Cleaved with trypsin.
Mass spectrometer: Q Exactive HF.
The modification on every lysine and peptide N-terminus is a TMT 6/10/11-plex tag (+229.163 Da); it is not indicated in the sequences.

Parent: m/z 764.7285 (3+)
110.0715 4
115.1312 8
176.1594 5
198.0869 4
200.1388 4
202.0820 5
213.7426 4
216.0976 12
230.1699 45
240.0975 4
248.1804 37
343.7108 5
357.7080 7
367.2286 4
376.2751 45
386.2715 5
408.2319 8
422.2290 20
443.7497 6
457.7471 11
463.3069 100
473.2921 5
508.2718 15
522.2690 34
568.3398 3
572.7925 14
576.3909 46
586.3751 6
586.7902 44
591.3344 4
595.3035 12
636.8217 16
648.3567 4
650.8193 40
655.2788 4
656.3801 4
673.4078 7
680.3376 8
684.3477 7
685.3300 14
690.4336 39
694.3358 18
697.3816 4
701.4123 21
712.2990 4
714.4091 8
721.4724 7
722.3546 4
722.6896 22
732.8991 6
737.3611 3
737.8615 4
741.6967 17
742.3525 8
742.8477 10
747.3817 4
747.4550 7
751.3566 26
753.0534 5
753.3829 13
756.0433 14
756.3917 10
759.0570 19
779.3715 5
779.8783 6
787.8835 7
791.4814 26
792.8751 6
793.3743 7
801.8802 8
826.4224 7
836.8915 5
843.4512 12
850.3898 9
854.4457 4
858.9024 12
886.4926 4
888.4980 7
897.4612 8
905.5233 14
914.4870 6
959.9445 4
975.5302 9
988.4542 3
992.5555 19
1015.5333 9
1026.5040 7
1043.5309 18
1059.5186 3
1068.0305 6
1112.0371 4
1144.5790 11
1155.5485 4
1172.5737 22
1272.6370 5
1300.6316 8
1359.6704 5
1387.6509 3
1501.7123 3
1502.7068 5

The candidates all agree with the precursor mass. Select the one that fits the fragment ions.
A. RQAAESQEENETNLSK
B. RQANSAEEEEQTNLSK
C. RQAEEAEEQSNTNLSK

The answer is C. Matched b and y ions stand at 10 for A, 10 for B and 26 for C.

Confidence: 99%
Peak labels: y2 = 463.3069; y3 = 576.3909; whole tag = 230.1699; y1 = 376.2751; b8++ = 586.7902; b9++ = 650.8193; y4 = 690.4336; b7++ = 522.2690; b11++ = 751.3566; y5 = 791.4814; b8 = 1172.5737; b5++ = 422.2290; parent-NH3+++ = 759.0570; y7 = 992.5555; b7 = 1043.5309; b10++ = 694.3358; y6 = 905.5233; b10-H2O++ = 685.3300; b13++ = 858.9024; QS internal = 216.0976; b5 = 843.4512; b6++ = 457.7471; a8 = 1144.5790; b11-NH3++ = 742.8477; a7 = 1015.5333; b13-NH3++ = 850.3898; y7-NH3 = 975.5302; b6-NH3 = 897.4612; b11-H2O++ = 742.3525; b9 = 1300.6316; b4 = 714.4091; b12++ = 801.8802; b5-NH3 = 826.4224; y4-NH3 = 673.4078; b7-NH3 = 1026.5040; y6-NH3 = 888.4980; b12-NH3++ = 793.3743; b4++ = 357.7080; b6 = 914.4870; b12-H2O++ = 792.8751; a10 = 1359.6704; b1 = 386.2715; a9 = 1272.6370; b11 isotope = 1502.7068; SN internal = 202.0820; b4-NH3 = 697.3816; QS-H2O internal = 198.0869; b8-NH3 = 1155.5485; a6 = 886.4926; b11 = 1501.7123; b3-NH3 = 568.3398; b10 = 1387.6509